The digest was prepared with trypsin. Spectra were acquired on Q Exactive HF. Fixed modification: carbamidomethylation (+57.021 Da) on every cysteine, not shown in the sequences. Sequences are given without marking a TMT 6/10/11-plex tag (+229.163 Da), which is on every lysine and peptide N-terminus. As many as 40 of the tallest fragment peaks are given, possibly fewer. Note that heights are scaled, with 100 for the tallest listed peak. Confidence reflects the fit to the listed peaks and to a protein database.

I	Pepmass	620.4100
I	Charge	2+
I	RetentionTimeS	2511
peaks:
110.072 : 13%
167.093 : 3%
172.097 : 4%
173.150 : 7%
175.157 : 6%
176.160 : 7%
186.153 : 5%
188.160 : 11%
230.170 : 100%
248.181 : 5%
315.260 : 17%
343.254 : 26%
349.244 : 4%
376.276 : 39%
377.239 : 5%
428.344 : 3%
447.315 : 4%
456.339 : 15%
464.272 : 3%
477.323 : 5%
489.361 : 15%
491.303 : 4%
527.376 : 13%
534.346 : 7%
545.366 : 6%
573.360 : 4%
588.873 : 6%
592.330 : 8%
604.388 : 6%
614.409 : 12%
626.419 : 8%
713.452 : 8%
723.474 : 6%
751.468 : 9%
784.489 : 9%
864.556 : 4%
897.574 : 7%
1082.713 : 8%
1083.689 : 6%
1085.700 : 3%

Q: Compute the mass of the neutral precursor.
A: It is 1238.805 Da, since (m/z − 1.00728) × 2 gives that value.

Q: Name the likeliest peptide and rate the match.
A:
1. LLASHLK (prob. 90%)

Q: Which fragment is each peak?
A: 376.276 y1; 489.361 y2; 626.419 y3; 713.452 y4; 784.489 y5; 897.574 y6; 343.254 b1; 456.339 b2; 527.376 b3; 614.409 b4; 751.468 b5; 864.556 b6; 315.260 a1; 428.344 a2; 723.474 a5; 110.072 immonium H; 230.170 whole tag

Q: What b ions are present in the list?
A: b1, b2, b3, b4, b5 and b6.